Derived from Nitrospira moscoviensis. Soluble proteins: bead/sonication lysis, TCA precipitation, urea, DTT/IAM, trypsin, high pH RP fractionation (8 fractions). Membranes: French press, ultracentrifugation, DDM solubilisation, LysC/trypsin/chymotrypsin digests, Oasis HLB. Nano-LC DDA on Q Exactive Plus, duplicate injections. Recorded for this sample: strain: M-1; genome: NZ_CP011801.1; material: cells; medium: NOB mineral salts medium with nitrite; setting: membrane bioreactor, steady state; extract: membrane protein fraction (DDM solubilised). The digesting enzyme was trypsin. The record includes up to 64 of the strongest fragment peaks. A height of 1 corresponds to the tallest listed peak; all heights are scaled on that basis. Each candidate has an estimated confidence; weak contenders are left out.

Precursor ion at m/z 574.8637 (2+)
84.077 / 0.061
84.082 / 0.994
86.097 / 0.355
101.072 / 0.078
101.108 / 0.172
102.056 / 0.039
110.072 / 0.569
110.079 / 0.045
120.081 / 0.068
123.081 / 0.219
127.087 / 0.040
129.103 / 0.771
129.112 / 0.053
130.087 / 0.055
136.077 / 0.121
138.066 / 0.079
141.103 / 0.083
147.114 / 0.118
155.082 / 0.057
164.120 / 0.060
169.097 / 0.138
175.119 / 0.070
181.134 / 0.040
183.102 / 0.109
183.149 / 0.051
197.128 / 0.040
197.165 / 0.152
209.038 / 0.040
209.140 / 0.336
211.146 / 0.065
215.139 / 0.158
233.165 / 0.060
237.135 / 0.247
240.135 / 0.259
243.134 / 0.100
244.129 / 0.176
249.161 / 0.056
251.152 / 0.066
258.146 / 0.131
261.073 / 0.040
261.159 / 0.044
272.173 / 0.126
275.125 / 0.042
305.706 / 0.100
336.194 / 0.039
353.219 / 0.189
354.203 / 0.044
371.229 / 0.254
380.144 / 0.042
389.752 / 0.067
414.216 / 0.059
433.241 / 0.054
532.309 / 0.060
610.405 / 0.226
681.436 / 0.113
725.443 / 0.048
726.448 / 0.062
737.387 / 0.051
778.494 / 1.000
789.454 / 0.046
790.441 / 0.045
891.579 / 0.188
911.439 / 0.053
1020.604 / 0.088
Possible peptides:
#1 KELPAPIKPR (99%)
Error: +4.5 ppm
Share of listed intensity explained: 46%
Bond coverage: 6 of 9
From protein: Putative Nitrite oxidoreductase, cytochrome c containing membrane subunit (NITMOv2_3640, A0A0K2GHE3)
Specificity: one end was not made by the enzyme
Order not shown by the fragments: K1-E2, P6-K8
Fragment ions: 175.12 [y1+]; 272.17 [y2+]; 610.41 [y5+]; 305.71 [y5++]; 681.44 [y6+]; 778.49 [y7+]; 389.75 [y7++]; 891.58 [y8+]; 258.15 [b2+]; 371.23 [b3+]; 240.14 [b2-H2O+]; 353.22 [b3-H2O+]; 354.20 [b3-NH3+]; 261.16 [b5-H2O++]; 101.11 [a1+]; 84.08 [imm. K-NH3]; 86.10 [imm. L/I]; 102.06 [imm. E]